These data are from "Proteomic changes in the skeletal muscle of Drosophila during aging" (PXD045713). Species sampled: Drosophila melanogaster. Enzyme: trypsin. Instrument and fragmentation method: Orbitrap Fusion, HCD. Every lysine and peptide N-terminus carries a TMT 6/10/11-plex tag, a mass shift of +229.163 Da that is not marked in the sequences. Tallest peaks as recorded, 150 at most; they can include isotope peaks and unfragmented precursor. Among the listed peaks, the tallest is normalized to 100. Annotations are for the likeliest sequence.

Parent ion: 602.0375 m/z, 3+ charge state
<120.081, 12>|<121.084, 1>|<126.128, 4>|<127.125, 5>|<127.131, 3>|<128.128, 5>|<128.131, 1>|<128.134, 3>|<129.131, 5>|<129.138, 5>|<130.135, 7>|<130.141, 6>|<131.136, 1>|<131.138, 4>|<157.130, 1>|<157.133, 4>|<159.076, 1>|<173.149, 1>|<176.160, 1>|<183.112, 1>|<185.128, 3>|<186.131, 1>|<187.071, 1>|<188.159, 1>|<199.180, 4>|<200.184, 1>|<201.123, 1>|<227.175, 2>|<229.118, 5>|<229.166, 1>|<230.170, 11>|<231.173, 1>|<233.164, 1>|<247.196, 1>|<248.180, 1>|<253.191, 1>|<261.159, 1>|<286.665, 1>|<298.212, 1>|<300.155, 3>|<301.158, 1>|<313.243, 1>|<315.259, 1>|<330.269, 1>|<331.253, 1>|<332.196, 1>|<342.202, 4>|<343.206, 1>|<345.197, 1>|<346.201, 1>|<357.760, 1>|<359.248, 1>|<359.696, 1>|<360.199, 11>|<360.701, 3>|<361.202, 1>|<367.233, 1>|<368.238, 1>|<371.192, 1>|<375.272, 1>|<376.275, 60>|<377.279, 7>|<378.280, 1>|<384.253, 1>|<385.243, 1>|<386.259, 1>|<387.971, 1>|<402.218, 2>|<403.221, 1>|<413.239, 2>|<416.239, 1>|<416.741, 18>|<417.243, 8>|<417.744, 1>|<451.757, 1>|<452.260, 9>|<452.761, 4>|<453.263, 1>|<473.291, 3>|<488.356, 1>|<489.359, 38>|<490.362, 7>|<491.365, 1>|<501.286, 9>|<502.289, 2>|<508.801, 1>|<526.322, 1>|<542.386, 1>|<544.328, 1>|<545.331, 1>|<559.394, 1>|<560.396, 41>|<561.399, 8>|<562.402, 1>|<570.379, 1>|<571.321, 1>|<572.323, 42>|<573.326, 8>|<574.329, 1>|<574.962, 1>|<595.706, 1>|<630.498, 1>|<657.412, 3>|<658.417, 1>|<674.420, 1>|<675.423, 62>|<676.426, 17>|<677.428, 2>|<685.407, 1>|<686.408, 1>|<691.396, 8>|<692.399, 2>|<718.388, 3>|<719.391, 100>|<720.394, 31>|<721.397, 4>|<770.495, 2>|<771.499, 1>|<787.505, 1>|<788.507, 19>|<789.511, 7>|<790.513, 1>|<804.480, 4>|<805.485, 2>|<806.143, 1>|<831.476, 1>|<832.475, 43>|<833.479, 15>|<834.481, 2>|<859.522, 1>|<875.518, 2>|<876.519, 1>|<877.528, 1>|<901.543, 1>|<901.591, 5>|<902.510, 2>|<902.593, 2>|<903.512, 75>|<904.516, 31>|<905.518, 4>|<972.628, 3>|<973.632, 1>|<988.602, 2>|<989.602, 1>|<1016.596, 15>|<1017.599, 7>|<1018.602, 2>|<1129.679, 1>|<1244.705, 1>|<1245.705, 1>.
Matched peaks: y1 +K (376.275); y2 +I (489.359); y3 +A (560.396); y4 +D (675.423); y5 +I (788.507); y6 +L (901.591); y7 +A (972.628); b1 +D (345.197); b2 +G (402.218); b3 +V (501.286); b4 +A (572.323); b5 +F (719.391); b6 +L (832.475); b7 +A (903.512); b8 +L (1016.596); b9 +I (1129.679); b10 +D (1244.705); y1-NH3 (359.248); y3-H2O (542.386); y4-H2O (657.412); y5-H2O (770.495); a3 (473.291); a4 (544.328); a5 (691.396); a6 (804.480); a7 (875.518); a8 (988.602); int LA-CO (157.133); int DA-CO (159.076); int LA (185.128); int DA (187.071); int LI-CO (199.180); int ID-CO (201.123); int LI (227.175); int ID (229.118); int FL-CO (233.164); int FL (261.159); int LAL (298.212); int IDA (300.155); int AFL (332.196); int LID (342.202); int ALID (413.239); immonium F (120.081); tag ion (230.170); reporter ion (126.128); reporter ion (127.125); reporter ion (127.131); reporter ion (128.128); reporter ion (128.131); reporter ion (128.134); reporter ion (129.131); reporter ion (129.138); reporter ion (130.135); reporter ion (130.141); reporter ion (131.136); reporter ion (131.138); immonium F 13C (121.084); int LA 13C (186.131); int LI-CO 13C (200.184); tag ion 13C (231.173); int IDA 13C (301.158); int LID 13C (343.206); b1 13C (346.201); y1 13C (377.279); y1 13C2 (378.280); b2 13C (403.221); y2 13C (490.362); y2 13C2 (491.365); b3 13C (502.289); a4 13C (545.331); y3 13C (561.399); y3 13C2 (562.402); b4 13C (573.326); b4 13C2 (574.329); y4-H2O 13C (658.417); y4 13C (676.426); y4 13C2 (677.428); a5 13C (692.399); b5 13C (720.394); b5 13C2 (721.397); y5-H2O 13C (771.499); y5 13C (789.511); y5 13C2 (790.513); a6 13C (805.485); b6 13C (833.479); b6 13C2 (834.481); a7 13C (876.519); a7 13C2 (877.528); y6 13C (902.593); b7 13C (904.516); b7 13C2 (905.518); y7 13C (973.632); a8 13C (989.602); b8 13C (1017.599); b8 13C2 (1018.602); b10 13C (1245.705)
Ranked matches:
- DGVAFLALIDAIK (prob. 0.99)
Modifications: only the fixed ones; Molecular formula: C79[13C]8H144N16[15N]2O22; Precursor mass error: -0.3 ppm; Explained intensity: 91%; Backbone bonds with an ion: 12 of 12; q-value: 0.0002; Order not fixed by the main ion series: none